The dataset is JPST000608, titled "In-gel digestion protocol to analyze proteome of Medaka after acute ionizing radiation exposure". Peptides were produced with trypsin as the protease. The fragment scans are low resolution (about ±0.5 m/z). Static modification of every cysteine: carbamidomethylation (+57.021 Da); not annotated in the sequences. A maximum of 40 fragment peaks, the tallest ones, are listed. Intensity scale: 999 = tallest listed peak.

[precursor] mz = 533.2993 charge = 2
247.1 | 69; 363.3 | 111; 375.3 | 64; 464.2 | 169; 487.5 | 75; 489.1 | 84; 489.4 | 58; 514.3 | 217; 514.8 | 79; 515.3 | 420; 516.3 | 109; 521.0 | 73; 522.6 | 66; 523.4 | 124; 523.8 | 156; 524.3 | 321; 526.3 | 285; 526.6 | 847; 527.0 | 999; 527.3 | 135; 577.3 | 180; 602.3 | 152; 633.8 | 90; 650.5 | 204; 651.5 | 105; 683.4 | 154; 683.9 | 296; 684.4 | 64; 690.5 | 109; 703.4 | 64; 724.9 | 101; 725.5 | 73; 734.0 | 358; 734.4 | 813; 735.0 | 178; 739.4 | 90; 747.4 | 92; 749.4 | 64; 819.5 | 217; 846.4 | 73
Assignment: VFELLTSTR (90%)
Chemical formula: C48H80N12O15; Mass error: -2.4 ppm; Intensity explained: 18%; Backbone bonds with an ion: 5 of 8; Observed mass: 1064.584 Da; Stretches of unproven order: V1-F2, S7-R9
Matched peaks: 247.1 [b2], 363.3 [y3], 464.2 [y4], 489.4 [b4], 524.3 [p-H2O 2+], 577.3 [y5], 602.3 [b5], 690.5 [y6], 703.4 [b6], 819.5 [y7]